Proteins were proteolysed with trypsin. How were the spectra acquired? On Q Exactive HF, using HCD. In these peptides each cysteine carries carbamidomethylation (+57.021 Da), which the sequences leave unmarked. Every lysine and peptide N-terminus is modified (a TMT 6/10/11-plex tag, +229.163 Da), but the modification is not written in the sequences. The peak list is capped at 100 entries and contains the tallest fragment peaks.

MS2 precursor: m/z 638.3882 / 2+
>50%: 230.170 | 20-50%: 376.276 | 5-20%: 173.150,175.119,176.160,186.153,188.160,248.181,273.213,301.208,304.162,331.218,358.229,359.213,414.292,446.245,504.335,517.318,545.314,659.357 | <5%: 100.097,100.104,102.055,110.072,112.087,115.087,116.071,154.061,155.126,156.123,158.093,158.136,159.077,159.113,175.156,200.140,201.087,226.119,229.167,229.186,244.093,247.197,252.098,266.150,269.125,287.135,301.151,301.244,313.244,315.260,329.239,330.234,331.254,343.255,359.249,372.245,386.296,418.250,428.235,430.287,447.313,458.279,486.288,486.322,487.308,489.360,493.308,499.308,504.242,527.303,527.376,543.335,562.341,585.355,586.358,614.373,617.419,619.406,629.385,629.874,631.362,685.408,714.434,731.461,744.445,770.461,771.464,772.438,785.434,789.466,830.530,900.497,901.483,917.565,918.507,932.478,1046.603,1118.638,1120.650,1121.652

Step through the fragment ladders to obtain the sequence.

The precursor ion at m/z 638.3882 carries charge 2+, so its neutral mass is 1274.762 Da.

Starting from water plus a proton (19.018), the y series reads from the C-terminus:
y1 376.276: +357.258 = K(+229.16)
y2 504.335: +128.059 = Q
y3 617.419: +113.084 = L/I
y4 731.461: +114.042 = N
y5 830.530: +99.069 = V
y6 917.565: +87.035 = S
From: last y ion; to: whole peptide (MH+); difference: 358.20 = E with the terminal +229.16

Beginning at a proton (1.007), read the b ions from the N-terminus:
b1 359.213: +358.206 = E with the terminal +229.16
b2 446.245: +87.032 = S
b3 545.314: +99.069 = V
b4 659.357: +114.043 = N
b5 772.438: +113.081 = L/I
b6 900.497: +128.059 = Q
The gap from the last b ion to the whole peptide (MH+, less water) is 357.26, which corresponds to K(+229.16)

ESVNLQK is the matched peptide, and its calculated mass is 1274.760 Da. Telling L from I takes more than these masses.

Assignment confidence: 99%
Matched peaks: 230.170 = whole tag | 376.276 = y1 | 359.213 = b1 | 446.245 = b2 | 659.357 = b4 | 331.218 = a1 | 504.335 = y2 | 545.314 = b3 | 517.318 = a3 | 418.250 = a2 | 617.419 = y3 | 917.565 = y6 | 731.461 = y4 | 900.497 = b6 | 772.438 = b5 | 487.308 = y2-NH3 | 428.235 = b2-H2O | 629.874 = precursor-NH3++ | 631.362 = a4 | 629.385 = precursor-H2O++ | 301.151 = SVN internal | 527.303 = b3-H2O | 486.322 = y2-H2O | 744.445 = a5 | 830.530 = y5 | 102.055 = immonium E | 714.434 = y4-NH3 | 359.249 = y1-NH3